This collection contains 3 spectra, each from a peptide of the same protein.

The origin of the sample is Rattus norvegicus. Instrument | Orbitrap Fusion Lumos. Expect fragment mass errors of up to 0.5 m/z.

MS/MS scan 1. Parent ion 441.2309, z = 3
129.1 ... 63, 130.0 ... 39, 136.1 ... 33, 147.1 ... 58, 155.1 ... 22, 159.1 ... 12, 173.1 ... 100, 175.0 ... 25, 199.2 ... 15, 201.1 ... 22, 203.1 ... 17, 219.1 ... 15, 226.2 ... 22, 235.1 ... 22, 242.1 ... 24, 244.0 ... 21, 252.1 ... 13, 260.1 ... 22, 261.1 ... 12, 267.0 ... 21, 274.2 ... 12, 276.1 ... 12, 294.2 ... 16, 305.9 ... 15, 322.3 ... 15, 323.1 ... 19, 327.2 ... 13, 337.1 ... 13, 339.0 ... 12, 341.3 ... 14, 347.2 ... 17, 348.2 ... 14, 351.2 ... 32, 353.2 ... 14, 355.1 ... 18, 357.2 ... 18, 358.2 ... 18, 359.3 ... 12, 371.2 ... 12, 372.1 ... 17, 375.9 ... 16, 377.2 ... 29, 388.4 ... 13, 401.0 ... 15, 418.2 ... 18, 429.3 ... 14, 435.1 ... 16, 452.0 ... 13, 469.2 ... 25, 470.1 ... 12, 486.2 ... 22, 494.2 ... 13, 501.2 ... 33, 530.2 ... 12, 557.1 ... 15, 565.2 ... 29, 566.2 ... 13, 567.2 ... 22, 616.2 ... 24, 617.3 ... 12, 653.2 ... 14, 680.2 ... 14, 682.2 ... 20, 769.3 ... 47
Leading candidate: KDQNASIM[+15.9949]ASLK
Confidence: 99%
Assignments: y1-H2O 129.1 | y1 147.1 | y2-H2O 242.1 | b2 or b4++ 244.0 | y2 260.1 | y3 347.2 | b3-NH3 355.1 | b3 372.1 | y4 418.2 | b4-NH3 469.2 | b4 486.2 | y5 565.2 | y5 13C 566.2

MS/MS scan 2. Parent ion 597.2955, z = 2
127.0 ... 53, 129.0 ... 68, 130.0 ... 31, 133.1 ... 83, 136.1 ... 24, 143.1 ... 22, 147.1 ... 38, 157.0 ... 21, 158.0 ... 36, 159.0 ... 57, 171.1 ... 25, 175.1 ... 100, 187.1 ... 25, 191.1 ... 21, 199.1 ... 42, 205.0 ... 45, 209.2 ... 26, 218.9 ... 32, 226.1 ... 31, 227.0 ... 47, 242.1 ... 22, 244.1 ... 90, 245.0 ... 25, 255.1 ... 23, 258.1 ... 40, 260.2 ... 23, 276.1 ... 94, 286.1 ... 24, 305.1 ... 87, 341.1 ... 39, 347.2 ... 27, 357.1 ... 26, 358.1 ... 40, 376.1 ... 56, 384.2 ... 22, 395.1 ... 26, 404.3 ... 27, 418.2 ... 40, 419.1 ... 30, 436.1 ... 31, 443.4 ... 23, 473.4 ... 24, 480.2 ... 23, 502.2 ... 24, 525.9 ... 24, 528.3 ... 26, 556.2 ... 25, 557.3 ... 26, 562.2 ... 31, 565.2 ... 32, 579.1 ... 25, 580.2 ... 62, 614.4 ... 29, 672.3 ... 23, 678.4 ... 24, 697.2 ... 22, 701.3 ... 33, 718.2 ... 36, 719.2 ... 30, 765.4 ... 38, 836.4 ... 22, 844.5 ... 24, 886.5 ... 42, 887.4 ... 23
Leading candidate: DQNASIM[+15.9949]ASLK
Confidence: 99%
Assignments: y1-H2O 129.0 | y1 147.1 | b2-H2O 226.1 | b2-NH3 227.0 | y2-H2O 242.1 | b2 244.1 | y2 260.2 | b3-NH3 341.1 | y3 347.2 | b3 358.1 | y4 418.2 | y5 565.2 | y6 678.4 | y7 765.4 | y8 836.4

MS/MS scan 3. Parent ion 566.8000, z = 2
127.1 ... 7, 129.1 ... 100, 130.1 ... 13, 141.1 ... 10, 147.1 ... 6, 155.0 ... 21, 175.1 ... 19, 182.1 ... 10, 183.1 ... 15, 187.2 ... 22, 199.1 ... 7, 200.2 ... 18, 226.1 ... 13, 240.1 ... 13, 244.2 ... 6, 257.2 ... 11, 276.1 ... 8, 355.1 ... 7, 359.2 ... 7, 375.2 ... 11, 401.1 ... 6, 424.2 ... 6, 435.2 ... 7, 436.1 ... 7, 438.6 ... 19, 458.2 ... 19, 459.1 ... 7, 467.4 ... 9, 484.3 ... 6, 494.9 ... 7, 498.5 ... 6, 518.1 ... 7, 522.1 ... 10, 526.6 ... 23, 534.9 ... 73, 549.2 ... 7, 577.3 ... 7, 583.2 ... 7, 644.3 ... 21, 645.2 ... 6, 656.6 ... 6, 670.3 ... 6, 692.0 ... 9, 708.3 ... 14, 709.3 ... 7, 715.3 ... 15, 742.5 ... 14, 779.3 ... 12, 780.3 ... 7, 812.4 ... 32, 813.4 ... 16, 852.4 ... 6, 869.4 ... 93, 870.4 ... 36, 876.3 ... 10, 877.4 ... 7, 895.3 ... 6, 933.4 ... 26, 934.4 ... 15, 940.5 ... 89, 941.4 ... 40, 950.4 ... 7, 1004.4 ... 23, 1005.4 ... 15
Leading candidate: KAGPAWM[+15.9949]VTR
Confidence: 99%
Assignments: y1 175.1 | b2-H2O 182.1 | b2-NH3 183.1 | b2 200.2 | b3-NH3 240.1 | b3 257.2 | y2 276.1 | y3 375.2 | y7++ 438.6 | y8-H2O++ 458.2 | y8++ 467.4 | y4 522.1 | y5 708.3 | y5 13C 709.3 | y6 779.3 | y6 13C 780.3 | y7 876.3 | y8 933.4 | y8 13C 934.4 | b9-H2O 940.5 | b9-H2O 13C 941.4 | y9 1004.4 | y9 13C 1005.4

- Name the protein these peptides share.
  Microtubule-associated protein 6 (Map6, Q63560).

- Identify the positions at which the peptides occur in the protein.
  KAGPAWMVTR (238-247), KDQNASIMASLK (790-801), DQNASIMASLK (791-801).

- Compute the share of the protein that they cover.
  22 of the 952 residues, or 2%.